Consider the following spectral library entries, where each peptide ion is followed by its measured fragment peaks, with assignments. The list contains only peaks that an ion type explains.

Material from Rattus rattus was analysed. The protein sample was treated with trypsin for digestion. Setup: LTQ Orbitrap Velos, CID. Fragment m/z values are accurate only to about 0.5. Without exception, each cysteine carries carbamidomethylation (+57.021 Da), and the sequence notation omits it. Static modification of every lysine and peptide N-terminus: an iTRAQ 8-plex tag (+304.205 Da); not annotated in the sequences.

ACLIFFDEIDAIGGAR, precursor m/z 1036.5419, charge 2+
m/z: 360.35, i: 121, annotation: y(4)
m/z: 376.39, i: 377, annotation: b(1)
m/z: 508.35, i: 100, annotation: a(2)
m/z: 536.33, i: 292, annotation: b(2)
m/z: 544.34, i: 809, annotation: y(6)
m/z: 545.33, i: 194, annotation: y(6) isotope
m/z: 621.29, i: 239, annotation: a(3)
m/z: 649.31, i: 473, annotation: b(3)
m/z: 650.28, i: 129, annotation: b(3) isotope
m/z: 659.28, i: 91, annotation: y(7)
m/z: 734.37, i: 122, annotation: a(4)
m/z: 762.30, i: 731, annotation: b(4)
m/z: 763.35, i: 228, annotation: b(4) isotope
m/z: 772.28, i: 227, annotation: y(8)
m/z: 773.27, i: 84, annotation: y(8) isotope
m/z: 901.28, i: 822, annotation: y(9)
m/z: 902.29, i: 379, annotation: y(9) isotope
m/z: 909.27, i: 392, annotation: b(5)
m/z: 910.37, i: 152, annotation: b(5) isotope
m/z: 1300.79, i: 142, annotation: b(8)
m/z: 1301.75, i: 96, annotation: b(8) isotope
m/z: 1310.79, i: 1000, annotation: y(12)
m/z: 1311.73, i: 793, annotation: y(12) isotope
m/z: 1413.74, i: 86, annotation: b(9)
m/z: 1423.77, i: 491, annotation: y(13)
m/z: 1424.79, i: 381, annotation: y(13) isotope
m/z: 1528.81, i: 338, annotation: b(10)
m/z: 1529.77, i: 291, annotation: b(10) isotope
m/z: 1536.81, i: 229, annotation: y(14)
m/z: 1537.83, i: 176, annotation: y(14) isotope
m/z: 1599.84, i: 63, annotation: b(11)
m/z: 1696.84, i: 355, annotation: y(15)
m/z: 1697.79, i: 353, annotation: y(15) isotope
Posterior probability: 0.99

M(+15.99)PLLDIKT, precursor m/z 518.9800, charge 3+
m/z: 276.83, i: 39, annotation: y(2)^2
m/z: 333.40, i: 31, annotation: y(3)^2
m/z: 388.34, i: 146, annotation: b(4)^2
m/z: 445.90, i: 284, annotation: b(5)^2
m/z: 447.43, i: 28, annotation: y(5)^2
m/z: 531.42, i: 27, annotation: b(2)-H2O
m/z: 552.47, i: 1000, annotation: y(2) or y(7)^2
m/z: 647.44, i: 41, annotation: y(3)-H2O
m/z: 662.43, i: 217, annotation: b(3)
m/z: 663.38, i: 35, annotation: b(3) isotope
m/z: 665.45, i: 61, annotation: y(3)
m/z: 666.57, i: 18, annotation: y(3) isotope
m/z: 762.52, i: 88, annotation: y(4)-H2O
m/z: 775.51, i: 70, annotation: b(4)
m/z: 776.51, i: 22, annotation: b(4) isotope
m/z: 780.63, i: 113, annotation: y(4)
m/z: 781.56, i: 33, annotation: y(4) isotope
m/z: 890.54, i: 373, annotation: b(5)
m/z: 891.53, i: 112, annotation: b(5) isotope
m/z: 1003.59, i: 43, annotation: b(6)
Posterior probability: 0.90

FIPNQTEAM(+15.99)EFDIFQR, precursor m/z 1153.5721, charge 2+
m/z: 424.32, i: 171, annotation: a(1)
m/z: 452.29, i: 648, annotation: b(1)
m/z: 453.32, i: 93, annotation: b(1) isotope
m/z: 537.35, i: 120, annotation: a(2)
m/z: 563.32, i: 308, annotation: y(4)
m/z: 564.32, i: 112, annotation: y(4) isotope
m/z: 565.38, i: 635, annotation: b(2)
m/z: 566.33, i: 112, annotation: b(2) isotope
m/z: 678.43, i: 49, annotation: y(5)
m/z: 825.63, i: 82, annotation: y(6)
m/z: 826.59, i: 53, annotation: y(6) isotope
m/z: 954.55, i: 81, annotation: y(7)
m/z: 1101.40, i: 60, annotation: y(8)
m/z: 1172.59, i: 47, annotation: y(9)
m/z: 1173.68, i: 33, annotation: y(9) isotope
m/z: 1205.77, i: 54, annotation: b(8)
m/z: 1402.73, i: 77, annotation: y(11)
m/z: 1481.75, i: 41, annotation: b(10)
m/z: 1628.72, i: 36, annotation: b(11)
m/z: 1723.76, i: 70, annotation: y(14)-H2O
m/z: 1724.88, i: 120, annotation: y(14)-NH3
m/z: 1741.79, i: 890, annotation: y(14)
m/z: 1742.78, i: 1000, annotation: y(14) isotope
m/z: 1856.95, i: 95, annotation: b(13)
Posterior probability: 0.99

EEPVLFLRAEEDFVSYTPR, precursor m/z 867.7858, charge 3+
m/z: 434.32, i: 279, annotation: b(1)
m/z: 563.38, i: 327, annotation: b(2)
m/z: 564.46, i: 127, annotation: b(2) isotope
m/z: 623.39, i: 109, annotation: y(5)
m/z: 722.48, i: 107, annotation: y(6)
m/z: 745.17, i: 148, annotation: b(10)^2
m/z: 759.61, i: 152, annotation: b(4)
m/z: 809.81, i: 155, annotation: b(11)^2
m/z: 872.62, i: 118, annotation: b(5)
m/z: 940.48, i: 114, annotation: b(13)^2
m/z: 984.62, i: 231, annotation: y(8)
m/z: 1001.69, i: 134, annotation: b(6)-H2O
m/z: 1020.31, i: 1000, annotation: y(17)^2
m/z: 1024.78, i: 107, annotation: b(15)-H2O^2
m/z: 1084.50, i: 234, annotation: y(18)^2
m/z: 1113.64, i: 160, annotation: y(9)
m/z: 1313.55, i: 190, annotation: y(11)
m/z: 1314.62, i: 127, annotation: y(11) isotope
Posterior probability: 0.99